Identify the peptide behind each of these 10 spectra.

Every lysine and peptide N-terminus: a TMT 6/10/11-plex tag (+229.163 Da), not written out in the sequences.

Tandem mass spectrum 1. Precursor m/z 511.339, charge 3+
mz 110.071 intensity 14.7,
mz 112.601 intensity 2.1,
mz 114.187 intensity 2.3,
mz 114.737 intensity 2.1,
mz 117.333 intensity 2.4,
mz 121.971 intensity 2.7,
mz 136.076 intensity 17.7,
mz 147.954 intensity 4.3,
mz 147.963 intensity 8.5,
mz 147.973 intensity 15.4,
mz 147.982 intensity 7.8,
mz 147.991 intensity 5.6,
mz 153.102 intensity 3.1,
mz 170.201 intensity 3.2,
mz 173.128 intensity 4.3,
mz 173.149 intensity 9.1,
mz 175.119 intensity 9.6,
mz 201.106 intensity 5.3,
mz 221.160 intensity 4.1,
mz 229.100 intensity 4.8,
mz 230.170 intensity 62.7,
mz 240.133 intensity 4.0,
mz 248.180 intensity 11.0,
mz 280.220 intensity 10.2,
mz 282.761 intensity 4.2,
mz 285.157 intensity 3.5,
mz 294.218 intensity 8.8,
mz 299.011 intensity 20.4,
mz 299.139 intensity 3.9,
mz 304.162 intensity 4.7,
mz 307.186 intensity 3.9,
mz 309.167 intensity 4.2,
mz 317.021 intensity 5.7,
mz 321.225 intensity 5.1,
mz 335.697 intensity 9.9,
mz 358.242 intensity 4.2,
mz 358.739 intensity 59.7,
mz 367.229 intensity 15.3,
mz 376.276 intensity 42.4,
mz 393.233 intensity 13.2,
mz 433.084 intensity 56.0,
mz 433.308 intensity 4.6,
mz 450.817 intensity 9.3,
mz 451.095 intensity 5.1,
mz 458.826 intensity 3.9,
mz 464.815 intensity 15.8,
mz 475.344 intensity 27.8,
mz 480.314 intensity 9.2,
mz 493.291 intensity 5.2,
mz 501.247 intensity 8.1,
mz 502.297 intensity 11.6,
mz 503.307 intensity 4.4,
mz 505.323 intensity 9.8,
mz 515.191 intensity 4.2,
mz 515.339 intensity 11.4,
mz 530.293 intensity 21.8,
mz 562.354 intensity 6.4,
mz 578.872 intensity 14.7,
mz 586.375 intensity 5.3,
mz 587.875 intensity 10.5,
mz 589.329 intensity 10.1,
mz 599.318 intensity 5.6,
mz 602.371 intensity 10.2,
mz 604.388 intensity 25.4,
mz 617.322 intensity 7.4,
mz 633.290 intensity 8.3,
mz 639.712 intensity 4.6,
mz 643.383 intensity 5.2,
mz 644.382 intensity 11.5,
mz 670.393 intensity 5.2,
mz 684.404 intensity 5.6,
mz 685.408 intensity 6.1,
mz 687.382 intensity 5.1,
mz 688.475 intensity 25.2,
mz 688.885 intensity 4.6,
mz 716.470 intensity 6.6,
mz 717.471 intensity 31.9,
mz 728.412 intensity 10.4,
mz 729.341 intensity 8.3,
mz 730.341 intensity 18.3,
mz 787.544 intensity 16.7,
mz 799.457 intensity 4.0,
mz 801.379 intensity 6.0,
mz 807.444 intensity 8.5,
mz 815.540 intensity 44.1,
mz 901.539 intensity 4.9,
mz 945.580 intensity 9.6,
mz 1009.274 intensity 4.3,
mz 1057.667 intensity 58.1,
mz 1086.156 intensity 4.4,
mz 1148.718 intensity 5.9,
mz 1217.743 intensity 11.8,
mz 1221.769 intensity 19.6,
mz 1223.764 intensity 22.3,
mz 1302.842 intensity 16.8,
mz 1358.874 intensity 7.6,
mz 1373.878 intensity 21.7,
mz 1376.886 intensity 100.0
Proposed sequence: KEVLEVK - 99%
Chemical formula: C62[13C]12H129N12[15N]3O18
Cleavages seen: 6 of 6
Source protein: Delta(14)-sterol reductase LBR (LBR, A0A8C0SLC1)
Measured neutral mass: 1530.995 Da
Assigned peaks: 230.170 tag ion, 294.218 b1(2+), 358.739 b2(2+), 376.276 y1, 464.815 b4(2+), 475.344 y2, 578.872 b6(2+), 586.375 y3-18, 604.388 y3, 688.475 a2, 716.470 b2, 717.471 y4, 787.544 a3, 815.540 b3, 945.580 y6, 1057.667 b5

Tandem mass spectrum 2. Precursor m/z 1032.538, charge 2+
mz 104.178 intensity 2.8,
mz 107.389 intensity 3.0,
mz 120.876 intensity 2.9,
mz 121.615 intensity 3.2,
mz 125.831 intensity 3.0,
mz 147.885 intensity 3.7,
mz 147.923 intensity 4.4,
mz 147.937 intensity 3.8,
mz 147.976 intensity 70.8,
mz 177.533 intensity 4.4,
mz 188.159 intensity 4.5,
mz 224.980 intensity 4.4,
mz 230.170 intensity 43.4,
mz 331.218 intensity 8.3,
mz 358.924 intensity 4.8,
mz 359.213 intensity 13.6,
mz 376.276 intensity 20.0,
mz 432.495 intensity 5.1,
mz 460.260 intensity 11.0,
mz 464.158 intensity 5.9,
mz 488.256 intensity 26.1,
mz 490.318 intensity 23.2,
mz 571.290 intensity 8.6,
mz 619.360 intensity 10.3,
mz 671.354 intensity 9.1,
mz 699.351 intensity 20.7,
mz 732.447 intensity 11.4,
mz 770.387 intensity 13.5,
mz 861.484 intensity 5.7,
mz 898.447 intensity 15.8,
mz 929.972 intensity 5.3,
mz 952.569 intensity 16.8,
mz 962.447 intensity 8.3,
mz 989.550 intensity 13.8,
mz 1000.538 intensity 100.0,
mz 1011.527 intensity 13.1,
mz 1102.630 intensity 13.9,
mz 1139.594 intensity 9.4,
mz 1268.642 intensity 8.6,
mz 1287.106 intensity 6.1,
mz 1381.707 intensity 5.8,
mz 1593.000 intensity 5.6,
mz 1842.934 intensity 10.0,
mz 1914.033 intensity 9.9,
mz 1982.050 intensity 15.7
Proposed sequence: EEM[+15.9949]QAQLQELENK - 99%
Chemical formula: C81[13C]8H148N20[15N]2O31S
Cleavages seen: 9 of 12
Source protein: Sad1 and UNC84 domain containing 2 (SUN2, A0A8C0Q9P0)
Measured neutral mass: 2063.061 Da
Assigned peaks: 230.170 tag ion, 331.218 a1, 359.213 b1, 376.276 y1, 460.260 a2, 488.256 b2, 490.318 y2, 571.290 b3-64, 619.360 y3, 699.351 b4-64, 732.447 y4, 770.387 b5-64, 861.484 y5, 898.447 b6-64, 962.447 b6, 989.550 y6, 1000.538 prec-64(2+), 1011.527 b7-64, 1102.630 y7, 1139.594 b8-64

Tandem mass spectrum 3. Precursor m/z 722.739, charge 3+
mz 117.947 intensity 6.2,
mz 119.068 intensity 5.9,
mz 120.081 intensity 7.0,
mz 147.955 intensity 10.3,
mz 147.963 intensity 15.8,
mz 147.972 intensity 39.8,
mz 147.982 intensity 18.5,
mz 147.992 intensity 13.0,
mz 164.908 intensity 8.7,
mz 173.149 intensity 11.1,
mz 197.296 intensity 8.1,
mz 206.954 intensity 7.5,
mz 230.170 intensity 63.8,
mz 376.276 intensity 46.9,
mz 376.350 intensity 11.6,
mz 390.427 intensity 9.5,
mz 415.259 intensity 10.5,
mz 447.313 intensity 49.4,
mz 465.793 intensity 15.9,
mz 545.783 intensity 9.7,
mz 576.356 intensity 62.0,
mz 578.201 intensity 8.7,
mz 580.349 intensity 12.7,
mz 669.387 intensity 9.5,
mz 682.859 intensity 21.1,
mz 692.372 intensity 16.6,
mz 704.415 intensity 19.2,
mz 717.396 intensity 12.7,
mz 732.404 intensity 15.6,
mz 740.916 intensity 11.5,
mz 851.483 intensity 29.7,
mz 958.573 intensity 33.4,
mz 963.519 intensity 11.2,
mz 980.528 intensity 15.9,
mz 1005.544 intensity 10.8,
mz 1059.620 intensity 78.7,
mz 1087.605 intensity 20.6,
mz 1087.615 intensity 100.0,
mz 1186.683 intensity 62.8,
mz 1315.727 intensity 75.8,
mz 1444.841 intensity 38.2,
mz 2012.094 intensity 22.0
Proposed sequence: KEGGQEVEFQEAK - 99%
Chemical formula: C87[13C]12H159N20[15N]3O30
Cleavages seen: 8 of 12
Measured neutral mass: 2165.195 Da
Assigned peaks: 120.081 immonium F, 230.170 tag ion, 376.276 y1, 447.313 y2, 576.356 y3, 704.415 y4, 851.483 y5, 958.573 b5, 980.528 y6, 1059.620 a6, 1087.615 b6, 1186.683 b7, 1315.727 b8

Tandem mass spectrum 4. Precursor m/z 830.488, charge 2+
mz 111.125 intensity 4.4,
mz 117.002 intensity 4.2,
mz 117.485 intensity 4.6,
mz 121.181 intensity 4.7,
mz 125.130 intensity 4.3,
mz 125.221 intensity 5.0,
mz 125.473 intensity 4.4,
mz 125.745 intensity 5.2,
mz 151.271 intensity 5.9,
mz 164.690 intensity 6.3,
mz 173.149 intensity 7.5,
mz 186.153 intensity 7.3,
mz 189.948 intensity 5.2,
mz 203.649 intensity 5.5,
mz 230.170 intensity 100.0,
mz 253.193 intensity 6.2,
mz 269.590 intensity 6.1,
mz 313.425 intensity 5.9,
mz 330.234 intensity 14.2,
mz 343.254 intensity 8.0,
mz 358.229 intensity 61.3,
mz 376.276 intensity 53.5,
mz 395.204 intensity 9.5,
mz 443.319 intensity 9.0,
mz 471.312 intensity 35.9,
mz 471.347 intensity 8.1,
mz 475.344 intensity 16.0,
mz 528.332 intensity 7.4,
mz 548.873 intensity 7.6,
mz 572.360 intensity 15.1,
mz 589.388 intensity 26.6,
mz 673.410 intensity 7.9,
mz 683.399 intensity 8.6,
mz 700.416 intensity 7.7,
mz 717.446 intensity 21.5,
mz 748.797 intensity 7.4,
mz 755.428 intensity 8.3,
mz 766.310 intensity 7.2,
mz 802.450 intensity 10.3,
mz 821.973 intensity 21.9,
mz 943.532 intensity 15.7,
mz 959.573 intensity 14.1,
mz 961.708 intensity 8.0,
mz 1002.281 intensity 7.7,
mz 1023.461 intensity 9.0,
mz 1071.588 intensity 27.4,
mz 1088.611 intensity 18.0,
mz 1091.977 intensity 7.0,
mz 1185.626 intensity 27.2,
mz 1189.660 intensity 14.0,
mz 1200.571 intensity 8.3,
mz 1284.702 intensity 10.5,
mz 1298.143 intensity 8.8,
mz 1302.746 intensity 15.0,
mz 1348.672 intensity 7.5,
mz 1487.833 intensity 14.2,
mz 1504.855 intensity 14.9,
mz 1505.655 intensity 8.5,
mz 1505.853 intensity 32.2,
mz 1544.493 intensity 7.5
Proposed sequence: QLTEELQNVK - 99%
Chemical formula: C67[13C]8H128N16[15N]2O23
Cleavages seen: 8 of 9
Measured neutral mass: 1658.961 Da
Assigned peaks: 230.170 tag ion, 330.234 a1, 358.229 b1, 376.276 y1, 443.319 a2, 471.312 b2, 475.344 y2, 572.360 b3, 589.388 y3, 683.399 b4-18, 700.416 y4-17, 717.446 y4, 821.973 prec-17(2+), 943.532 b6, 959.573 y6, 1071.588 b7, 1088.611 y7, 1185.626 b8, 1189.660 y8, 1284.702 b9, 1302.746 y9

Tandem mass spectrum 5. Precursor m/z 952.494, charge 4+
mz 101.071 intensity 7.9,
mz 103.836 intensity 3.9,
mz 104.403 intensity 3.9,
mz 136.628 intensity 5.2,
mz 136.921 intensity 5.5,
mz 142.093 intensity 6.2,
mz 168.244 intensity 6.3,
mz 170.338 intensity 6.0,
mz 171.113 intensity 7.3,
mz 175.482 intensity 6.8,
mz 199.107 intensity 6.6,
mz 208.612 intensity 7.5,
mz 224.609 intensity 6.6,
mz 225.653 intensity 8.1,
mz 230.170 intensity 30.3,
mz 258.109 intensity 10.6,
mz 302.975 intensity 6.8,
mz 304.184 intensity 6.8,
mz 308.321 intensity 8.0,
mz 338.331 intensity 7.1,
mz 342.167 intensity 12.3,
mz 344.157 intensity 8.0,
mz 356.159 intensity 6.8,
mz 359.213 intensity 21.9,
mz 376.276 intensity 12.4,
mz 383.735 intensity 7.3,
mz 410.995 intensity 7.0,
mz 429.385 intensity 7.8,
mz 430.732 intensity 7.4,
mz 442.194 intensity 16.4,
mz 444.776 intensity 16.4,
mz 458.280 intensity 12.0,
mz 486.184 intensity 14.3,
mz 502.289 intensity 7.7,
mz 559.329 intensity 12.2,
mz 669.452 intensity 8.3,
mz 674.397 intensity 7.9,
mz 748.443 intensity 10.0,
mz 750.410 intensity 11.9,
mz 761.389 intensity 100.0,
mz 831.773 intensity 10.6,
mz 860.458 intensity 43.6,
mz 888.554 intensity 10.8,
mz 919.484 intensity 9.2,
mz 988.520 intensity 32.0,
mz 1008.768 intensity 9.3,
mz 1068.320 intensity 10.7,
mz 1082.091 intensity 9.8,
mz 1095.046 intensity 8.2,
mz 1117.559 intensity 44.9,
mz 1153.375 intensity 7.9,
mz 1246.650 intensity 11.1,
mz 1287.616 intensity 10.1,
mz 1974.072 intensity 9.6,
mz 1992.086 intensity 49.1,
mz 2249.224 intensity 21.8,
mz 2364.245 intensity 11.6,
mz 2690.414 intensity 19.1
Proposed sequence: EVTSDVQEPTQDSAVPEKFEEDREINK - 99%
Chemical formula: C155[13C]12H267N38[15N]3O59
Cleavages seen: 14 of 26
Source protein: Nesprin-2 (SYNE2, A0A8C0PFU1)
Measured neutral mass: 3805.947 Da
Assigned peaks: 101.071 immonium Q, 171.113 int AV, 199.107 int PT, 230.170 tag ion, 258.109 int QE, 359.213 b1, 376.276 y1, 442.194 int PTQD, 444.776 y5(2+), 458.280 b2, 502.289 y6(2+), 559.329 b3, 750.410 y15(3+), 761.389 b5, 860.458 b6, 888.554 y5, 988.520 b7, 1117.559 b8, 1246.650 y17(2+), 1974.072 y12-18, 1992.086 y12, 2249.224 y15, 2364.245 y16, 2690.414 y19

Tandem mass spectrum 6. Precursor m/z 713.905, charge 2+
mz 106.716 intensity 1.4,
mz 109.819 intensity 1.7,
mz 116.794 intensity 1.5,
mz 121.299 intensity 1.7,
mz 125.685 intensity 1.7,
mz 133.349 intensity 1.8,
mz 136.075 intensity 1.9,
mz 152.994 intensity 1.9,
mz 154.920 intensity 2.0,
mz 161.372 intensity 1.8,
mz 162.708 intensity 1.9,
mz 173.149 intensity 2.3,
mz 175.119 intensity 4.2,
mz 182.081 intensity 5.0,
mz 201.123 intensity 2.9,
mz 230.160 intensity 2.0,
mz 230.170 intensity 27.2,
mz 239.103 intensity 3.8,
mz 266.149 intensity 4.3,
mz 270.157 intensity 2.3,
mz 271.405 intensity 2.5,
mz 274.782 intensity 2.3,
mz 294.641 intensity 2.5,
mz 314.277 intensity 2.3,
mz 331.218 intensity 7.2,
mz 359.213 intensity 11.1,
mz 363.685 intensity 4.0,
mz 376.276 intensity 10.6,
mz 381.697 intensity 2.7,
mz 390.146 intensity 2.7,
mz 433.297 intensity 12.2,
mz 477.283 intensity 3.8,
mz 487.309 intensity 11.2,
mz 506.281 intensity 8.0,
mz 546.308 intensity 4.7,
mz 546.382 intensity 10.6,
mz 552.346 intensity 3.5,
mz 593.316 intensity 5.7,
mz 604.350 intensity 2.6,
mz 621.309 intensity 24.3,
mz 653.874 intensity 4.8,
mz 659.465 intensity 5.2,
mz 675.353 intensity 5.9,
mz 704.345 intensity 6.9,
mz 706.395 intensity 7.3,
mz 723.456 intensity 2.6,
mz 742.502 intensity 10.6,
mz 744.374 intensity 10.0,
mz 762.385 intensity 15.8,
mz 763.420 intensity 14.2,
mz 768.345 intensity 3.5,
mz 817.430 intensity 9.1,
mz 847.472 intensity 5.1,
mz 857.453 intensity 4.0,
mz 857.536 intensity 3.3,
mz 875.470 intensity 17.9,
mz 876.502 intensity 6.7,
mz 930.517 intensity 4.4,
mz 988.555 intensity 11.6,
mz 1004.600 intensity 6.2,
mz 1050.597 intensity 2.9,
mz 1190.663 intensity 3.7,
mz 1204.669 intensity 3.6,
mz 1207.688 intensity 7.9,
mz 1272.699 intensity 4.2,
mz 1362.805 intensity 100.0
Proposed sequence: EFDM[+15.9949]ILGK - 99%
Chemical formula: C59[13C]8H109N11[15N]2O18S
Cleavages seen: 7 of 7
Source protein: Nuclear pore complex protein Nup93 (NUP93, A0A8C0M599)
Measured neutral mass: 1425.795 Da
Assigned peaks: 230.170 tag ion, 331.218 a1, 359.213 b1, 376.276 y1, 433.297 y2, 506.281 b2, 546.382 y3, 593.316 a3, 621.309 b3, 659.465 y4, 704.345 b4-64, 742.502 y5-64, 768.345 b4, 817.430 b5-64, 930.517 b6-64, 1004.600 y7-64

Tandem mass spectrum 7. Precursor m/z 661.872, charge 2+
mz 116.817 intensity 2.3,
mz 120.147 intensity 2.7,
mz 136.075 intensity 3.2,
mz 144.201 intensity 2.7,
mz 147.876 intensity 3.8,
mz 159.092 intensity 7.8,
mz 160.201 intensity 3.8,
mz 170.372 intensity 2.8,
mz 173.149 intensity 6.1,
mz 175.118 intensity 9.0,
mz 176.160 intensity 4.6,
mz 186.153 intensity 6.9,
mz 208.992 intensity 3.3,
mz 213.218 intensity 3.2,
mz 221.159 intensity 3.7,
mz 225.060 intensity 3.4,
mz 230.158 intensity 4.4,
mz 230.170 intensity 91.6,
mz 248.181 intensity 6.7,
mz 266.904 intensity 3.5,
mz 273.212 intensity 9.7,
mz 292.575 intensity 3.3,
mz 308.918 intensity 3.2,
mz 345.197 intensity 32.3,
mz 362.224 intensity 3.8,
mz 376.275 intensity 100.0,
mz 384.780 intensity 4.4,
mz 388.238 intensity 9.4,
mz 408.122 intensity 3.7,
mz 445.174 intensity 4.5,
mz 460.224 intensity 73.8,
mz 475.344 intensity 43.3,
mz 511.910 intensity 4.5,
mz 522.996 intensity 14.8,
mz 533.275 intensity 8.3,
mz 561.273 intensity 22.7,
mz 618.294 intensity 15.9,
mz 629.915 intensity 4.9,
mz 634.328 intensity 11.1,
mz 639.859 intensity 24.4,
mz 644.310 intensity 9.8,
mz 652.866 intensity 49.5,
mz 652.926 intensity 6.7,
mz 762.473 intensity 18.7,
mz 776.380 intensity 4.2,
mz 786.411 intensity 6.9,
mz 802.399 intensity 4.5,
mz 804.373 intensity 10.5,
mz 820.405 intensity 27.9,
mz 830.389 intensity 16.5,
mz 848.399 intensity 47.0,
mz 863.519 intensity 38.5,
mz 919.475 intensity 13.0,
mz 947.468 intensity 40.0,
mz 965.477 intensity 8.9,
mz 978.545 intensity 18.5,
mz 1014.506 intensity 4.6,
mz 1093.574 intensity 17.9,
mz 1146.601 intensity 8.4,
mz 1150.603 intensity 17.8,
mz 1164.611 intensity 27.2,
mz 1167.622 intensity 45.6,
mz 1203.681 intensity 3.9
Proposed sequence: DDTTWVK - 95%
Chemical formula: C54[13C]8H97N11[15N]2O18
Cleavages seen: 5 of 6
Source protein: Actin cross-linking family 7 (MACF1, A0A8C0TGK1)
Measured neutral mass: 1321.729 Da
Assigned peaks: 159.092 immonium W, 230.170 tag ion, 345.197 b1, 376.275 y1, 460.224 b2, 475.344 y2, 533.275 a3, 561.273 b3, 644.310 b4-18, 652.866 prec-18(2+), 762.473 y4, 820.405 a5, 830.389 b5-18, 848.399 b5, 863.519 y5, 919.475 a6, 947.468 b6, 978.545 y6

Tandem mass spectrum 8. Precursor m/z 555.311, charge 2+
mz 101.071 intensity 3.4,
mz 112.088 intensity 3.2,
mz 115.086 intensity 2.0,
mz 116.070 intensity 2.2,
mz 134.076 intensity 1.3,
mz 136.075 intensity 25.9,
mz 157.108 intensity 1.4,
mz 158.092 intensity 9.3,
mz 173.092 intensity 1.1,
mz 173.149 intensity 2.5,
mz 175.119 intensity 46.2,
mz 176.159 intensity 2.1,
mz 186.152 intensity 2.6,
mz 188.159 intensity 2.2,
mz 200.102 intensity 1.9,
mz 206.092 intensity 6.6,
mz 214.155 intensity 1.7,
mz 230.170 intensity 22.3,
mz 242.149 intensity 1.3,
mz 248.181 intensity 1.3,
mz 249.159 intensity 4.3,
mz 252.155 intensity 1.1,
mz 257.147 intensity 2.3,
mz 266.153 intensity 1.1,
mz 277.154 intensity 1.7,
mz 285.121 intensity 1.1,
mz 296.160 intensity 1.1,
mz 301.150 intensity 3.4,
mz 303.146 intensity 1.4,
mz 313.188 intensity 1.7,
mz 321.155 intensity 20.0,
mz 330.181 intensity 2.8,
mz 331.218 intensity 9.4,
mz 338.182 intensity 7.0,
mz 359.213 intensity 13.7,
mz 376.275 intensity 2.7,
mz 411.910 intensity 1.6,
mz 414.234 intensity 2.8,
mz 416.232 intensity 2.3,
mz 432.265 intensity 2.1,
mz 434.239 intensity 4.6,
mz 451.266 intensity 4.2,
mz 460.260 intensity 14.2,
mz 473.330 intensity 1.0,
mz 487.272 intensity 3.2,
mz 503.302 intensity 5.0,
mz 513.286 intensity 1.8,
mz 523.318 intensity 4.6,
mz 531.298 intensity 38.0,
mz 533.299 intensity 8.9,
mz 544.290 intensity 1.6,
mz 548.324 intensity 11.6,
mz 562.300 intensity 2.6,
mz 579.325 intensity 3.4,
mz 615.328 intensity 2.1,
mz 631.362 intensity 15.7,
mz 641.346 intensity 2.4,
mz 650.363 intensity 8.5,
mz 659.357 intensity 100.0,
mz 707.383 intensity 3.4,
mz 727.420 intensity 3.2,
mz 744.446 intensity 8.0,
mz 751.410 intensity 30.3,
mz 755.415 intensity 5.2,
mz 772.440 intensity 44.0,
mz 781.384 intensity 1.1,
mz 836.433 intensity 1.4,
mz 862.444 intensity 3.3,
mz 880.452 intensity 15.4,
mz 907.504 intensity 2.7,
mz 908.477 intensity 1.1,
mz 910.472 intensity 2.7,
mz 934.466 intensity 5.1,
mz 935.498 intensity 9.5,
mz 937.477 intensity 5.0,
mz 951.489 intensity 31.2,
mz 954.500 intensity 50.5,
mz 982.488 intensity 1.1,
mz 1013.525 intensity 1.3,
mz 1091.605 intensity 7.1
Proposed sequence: ETAQLYR - 99%
Chemical formula: C46[13C]4H81N12[15N]O15
Cleavages seen: 6 of 6
Measured neutral mass: 1108.607 Da
Assigned peaks: 101.071 immonium Q, 112.088 immonium R-17, 136.075 immonium Y, 157.108 y1-18, 158.092 y1-17, 173.092 int TA, 175.119 y1, 200.102 int AQ, 214.155 int QL-28, 230.170 tag ion, 242.149 int QL, 249.159 int LY-28, 277.154 int LY, 301.150 int TAQ, 313.188 int AQL, 321.155 y2-17, 331.218 a1, 338.182 y2, 359.213 b1, 414.234 int TAQL, 432.265 a2, 434.239 y3-17, 451.266 y3, 460.260 b2, 503.302 a3, 513.286 b3-18, 531.298 b3, 562.300 y4-17, 579.325 y4, 631.362 a4, 641.346 b4-18, 650.363 y5, 659.357 b4, 744.446 a5, 751.410 y6, 755.415 b5-17, 772.440 b5, 907.504 a6, 935.498 b6

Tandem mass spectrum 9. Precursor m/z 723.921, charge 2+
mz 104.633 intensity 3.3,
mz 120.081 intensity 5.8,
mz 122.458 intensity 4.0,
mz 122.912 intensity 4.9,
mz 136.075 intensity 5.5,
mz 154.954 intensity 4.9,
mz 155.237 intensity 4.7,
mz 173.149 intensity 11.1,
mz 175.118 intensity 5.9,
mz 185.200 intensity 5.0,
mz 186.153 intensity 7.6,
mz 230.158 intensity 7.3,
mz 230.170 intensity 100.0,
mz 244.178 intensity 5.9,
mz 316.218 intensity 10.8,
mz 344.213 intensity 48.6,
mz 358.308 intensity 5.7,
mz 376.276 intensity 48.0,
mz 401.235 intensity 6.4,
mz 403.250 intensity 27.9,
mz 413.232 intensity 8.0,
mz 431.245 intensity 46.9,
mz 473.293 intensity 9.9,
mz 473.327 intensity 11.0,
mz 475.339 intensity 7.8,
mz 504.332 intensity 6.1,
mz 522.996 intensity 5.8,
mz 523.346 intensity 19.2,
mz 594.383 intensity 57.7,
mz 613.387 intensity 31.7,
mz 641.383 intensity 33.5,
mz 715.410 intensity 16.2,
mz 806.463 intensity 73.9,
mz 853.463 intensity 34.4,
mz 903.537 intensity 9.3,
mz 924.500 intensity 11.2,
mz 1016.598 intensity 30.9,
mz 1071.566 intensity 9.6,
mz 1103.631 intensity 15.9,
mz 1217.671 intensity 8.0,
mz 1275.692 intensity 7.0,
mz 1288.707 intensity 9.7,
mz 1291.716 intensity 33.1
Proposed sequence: NSPLPDAFK - 99%
Chemical formula: C61[13C]8H109N13[15N]2O18
Cleavages seen: 6 of 8
Source protein: Cationic amino acid transporter 1 (SLC7A1, E2QU34)
Measured neutral mass: 1445.827 Da
Assigned peaks: 120.081 immonium F, 230.170 tag ion, 316.218 a1, 344.213 b1, 376.276 y1, 403.250 a2, 413.232 b2-18, 431.245 b2, 523.346 y2, 594.383 y3, 613.387 a4, 641.383 b4, 715.410 prec-17(2+), 806.463 y5, 853.463 b6, 924.500 b7, 1016.598 y7, 1071.566 b8, 1103.631 y8

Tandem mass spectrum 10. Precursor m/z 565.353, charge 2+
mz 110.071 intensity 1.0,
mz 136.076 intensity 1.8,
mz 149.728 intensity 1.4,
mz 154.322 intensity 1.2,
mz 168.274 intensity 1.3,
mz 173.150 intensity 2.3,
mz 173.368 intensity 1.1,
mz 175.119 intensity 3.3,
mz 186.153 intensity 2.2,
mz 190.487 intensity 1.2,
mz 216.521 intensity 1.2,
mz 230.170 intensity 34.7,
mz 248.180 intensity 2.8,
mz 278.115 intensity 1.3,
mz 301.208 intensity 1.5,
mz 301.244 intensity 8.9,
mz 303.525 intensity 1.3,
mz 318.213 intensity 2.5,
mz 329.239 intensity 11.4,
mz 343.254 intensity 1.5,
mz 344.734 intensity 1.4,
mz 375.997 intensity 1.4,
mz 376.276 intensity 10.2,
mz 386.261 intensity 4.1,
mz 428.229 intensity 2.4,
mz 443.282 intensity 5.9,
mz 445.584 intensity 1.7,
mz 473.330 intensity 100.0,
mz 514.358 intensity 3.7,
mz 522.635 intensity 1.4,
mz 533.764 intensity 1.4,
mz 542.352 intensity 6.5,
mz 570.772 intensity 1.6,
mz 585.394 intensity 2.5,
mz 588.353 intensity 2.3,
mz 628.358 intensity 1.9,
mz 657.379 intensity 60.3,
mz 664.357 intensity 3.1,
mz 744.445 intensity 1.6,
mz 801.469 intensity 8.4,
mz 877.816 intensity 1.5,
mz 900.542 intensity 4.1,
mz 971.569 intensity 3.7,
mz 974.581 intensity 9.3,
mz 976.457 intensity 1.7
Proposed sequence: VGGVDPK - 99%
Chemical formula: C45[13C]8H90N10[15N]2O14
Cleavages seen: 6 of 6
Source protein: CCR4-NOT transcription complex subunit 1 (CNOT1, A0A8C0LYT3)
Measured neutral mass: 1128.691 Da
Assigned peaks: 230.170 tag ion, 301.244 a1, 329.239 b1, 376.276 y1, 386.261 b2, 443.282 b3, 473.330 y2, 514.358 a4, 542.352 b4, 588.353 y3, 657.379 b5, 744.445 y5, 801.469 y6

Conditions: The sample was prepared from Canis lupus familiaris. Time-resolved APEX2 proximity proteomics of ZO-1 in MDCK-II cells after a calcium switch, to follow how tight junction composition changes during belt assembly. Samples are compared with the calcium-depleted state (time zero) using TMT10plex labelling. Proteolysis was carried out with trypsin. Run on Orbitrap Fusion Lumos.